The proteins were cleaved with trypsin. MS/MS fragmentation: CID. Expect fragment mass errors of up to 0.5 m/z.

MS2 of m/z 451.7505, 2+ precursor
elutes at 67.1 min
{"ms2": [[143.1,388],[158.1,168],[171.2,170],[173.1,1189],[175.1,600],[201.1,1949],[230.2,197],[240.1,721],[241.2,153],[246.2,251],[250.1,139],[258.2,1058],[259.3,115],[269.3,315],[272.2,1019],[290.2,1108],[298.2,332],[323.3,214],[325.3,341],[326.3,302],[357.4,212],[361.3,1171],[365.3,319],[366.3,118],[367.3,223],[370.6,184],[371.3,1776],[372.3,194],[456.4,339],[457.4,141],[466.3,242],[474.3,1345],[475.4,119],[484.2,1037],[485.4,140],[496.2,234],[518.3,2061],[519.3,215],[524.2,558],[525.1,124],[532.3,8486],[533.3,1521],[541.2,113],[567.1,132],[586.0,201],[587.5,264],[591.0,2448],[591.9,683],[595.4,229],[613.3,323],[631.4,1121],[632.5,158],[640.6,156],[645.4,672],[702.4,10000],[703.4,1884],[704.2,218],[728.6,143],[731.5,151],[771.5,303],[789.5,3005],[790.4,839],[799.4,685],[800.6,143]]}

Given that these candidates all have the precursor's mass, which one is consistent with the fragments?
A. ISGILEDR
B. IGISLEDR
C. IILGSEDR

Candidate A, ISGILEDR.

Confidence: confident
Peak labels: 702.4 is y(6); 532.3 is y(4); 789.5 is y(7); 201.1 is b(2); 703.4 is y(6) iso1; 371.3 is b(4); 533.3 is y(4) iso1; 173.1 is a(2); 290.2 is y(2); 258.2 is b(3); 484.2 is b(5); 272.2 is y(2)-H2O; 790.4 is y(7) iso1; 240.1 is b(3)-H2O; 645.4 is y(5); 175.1 is y(1); 456.4 is a(5); 613.3 is b(6); 771.5 is y(7)-H2O; 466.3 is b(5)-H2O; 595.4 is b(6)-H2O; 323.3 is y(5)(2+); 372.3 is b(4) iso1; 485.4 is b(5) iso1